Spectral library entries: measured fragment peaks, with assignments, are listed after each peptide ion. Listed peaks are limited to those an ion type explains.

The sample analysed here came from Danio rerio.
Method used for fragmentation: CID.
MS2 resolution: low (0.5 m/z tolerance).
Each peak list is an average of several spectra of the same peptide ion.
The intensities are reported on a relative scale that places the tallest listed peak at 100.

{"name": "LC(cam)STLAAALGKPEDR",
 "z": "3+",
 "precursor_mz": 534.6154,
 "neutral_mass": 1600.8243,
 "peaks": [
  {"moz": 274.00, "ab": 9, "label": "b2"},
  {"moz": 290.20, "ab": 6, "label": "y2"},
  {"moz": 438.00, "ab": 11, "label": "y13-H2O+++ or y13-NH3+++"},
  {"moz": 478.80, "ab": 3, "label": "y9++"},
  {"moz": 514.40, "ab": 11, "label": "y10++"},
  {"moz": 516.40, "ab": 7, "label": "y4"},
  {"moz": 529.00, "ab": 13, "label": "p-H2O+++"},
  {"moz": 621.40, "ab": 9, "label": "y12++"},
  {"moz": 665.00, "ab": 100, "label": "y13++"},
  {"moz": 701.40, "ab": 4, "label": "y6"},
  {"moz": 745.00, "ab": 16, "label": "y14++"}
]}
P(correct): 99%